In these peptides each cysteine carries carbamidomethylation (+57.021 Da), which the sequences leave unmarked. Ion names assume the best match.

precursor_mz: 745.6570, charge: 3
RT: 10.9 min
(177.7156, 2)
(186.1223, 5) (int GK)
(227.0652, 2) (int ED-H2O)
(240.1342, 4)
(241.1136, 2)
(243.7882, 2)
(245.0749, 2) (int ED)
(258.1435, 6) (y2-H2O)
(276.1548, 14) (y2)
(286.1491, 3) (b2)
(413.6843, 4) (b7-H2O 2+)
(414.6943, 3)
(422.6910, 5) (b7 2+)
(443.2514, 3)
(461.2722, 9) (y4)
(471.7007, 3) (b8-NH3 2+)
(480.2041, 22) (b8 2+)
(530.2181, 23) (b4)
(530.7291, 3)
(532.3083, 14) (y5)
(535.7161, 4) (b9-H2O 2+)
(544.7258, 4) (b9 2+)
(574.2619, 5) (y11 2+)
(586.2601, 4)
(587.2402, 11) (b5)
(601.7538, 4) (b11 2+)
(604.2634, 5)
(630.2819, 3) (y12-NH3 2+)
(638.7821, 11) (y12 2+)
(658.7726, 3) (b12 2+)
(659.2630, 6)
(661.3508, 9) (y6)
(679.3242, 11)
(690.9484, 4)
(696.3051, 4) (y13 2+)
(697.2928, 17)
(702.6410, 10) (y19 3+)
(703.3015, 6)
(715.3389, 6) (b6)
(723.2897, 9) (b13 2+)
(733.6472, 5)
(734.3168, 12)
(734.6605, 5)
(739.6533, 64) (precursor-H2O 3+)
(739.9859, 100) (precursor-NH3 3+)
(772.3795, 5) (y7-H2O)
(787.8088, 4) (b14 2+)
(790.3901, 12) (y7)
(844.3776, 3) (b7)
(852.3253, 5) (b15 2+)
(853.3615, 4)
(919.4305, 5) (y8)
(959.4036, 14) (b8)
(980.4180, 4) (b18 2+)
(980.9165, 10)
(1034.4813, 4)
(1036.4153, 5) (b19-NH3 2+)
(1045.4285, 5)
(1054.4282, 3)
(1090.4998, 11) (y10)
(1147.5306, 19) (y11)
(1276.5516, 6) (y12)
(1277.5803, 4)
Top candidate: EREDGKEDEGGNEEEAGKEK
Match probability: 0.98
Modifications: none
Chemical formula: C87H139N27O42
Calculated mass: 2233.9571 Da
Error: -3.5 ppm
Intensity explained: 79%
Backbone bonds with an ion: 16 of 19
From protein: High mobility group nucleosome-binding domain-containing protein 5 (HMGN5, P82970)
Residues: 234-253
Neutral mass: 2233.949 Da

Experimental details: Taxon: Homo sapiens. Recorded for this sample: strain: K562; treatment: none (nuclear proteome); extract: nuclear extract, FASP digest; method: label-free, UPS2 spike-in. Enzymatic digestion was performed using trypsin. Precursor fragmentation: HCD.